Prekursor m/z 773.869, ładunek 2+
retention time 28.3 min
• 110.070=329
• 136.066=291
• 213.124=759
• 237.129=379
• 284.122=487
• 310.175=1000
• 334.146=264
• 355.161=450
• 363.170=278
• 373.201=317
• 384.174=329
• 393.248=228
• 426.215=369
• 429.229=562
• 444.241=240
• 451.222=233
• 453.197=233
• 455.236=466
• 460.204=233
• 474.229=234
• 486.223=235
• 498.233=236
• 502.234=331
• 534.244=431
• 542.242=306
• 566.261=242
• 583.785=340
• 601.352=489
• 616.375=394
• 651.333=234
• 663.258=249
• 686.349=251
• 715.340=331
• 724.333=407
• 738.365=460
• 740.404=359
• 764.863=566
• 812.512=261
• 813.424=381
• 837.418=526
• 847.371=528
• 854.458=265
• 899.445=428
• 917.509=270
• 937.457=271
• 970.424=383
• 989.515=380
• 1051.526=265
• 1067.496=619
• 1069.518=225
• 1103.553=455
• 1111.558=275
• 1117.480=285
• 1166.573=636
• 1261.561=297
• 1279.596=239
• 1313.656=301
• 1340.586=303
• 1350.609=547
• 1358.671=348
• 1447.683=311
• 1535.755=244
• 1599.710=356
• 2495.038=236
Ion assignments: b11 at 1166.573, prec-H2O++ at 764.863, y13 at 1350.609, y8 at 847.371, b8 at 837.418, internal PADA at 355.161, y14++ at 724.333, b11++ at 583.785, internal PADAF at 502.234, y14-H2O++ at 715.340, imm. H at 110.070, y14 at 1447.683, b12 at 1313.656, y12-H2O at 1261.561, y4-H2O at 363.170, b10 at 1051.526, internal DAF at 334.146, y12 at 1279.596
Top hit: VPADAFVHVDDFGSA (confidence 0.99)
Mods: none
Molecular formula: C70H99N17O23
Matched intensity: 30%
Bonds covered: 8 of 14
Source protein: Alpha-(1,3)-fucosyltransferase 7 (FUT7, Q11130)
Residues: 266-280

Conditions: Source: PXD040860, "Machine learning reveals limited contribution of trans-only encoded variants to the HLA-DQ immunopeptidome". The biological source of the sample is Homo sapiens. Sample conditions: run type: fraction series; strain: IHW09063; material: HLA-homozygous B lymphoblastoid cells; medium: RPMI with 15% fetal bovine serum and sodium pyruvate; extract: HLA-DQ-bound peptides (SPVL3 antibody affinity eluate); fraction: RP-HPLC fraction 22. The peptides were analyzed without enzymatic digestion. Spectrometer: TripleTOF 5600.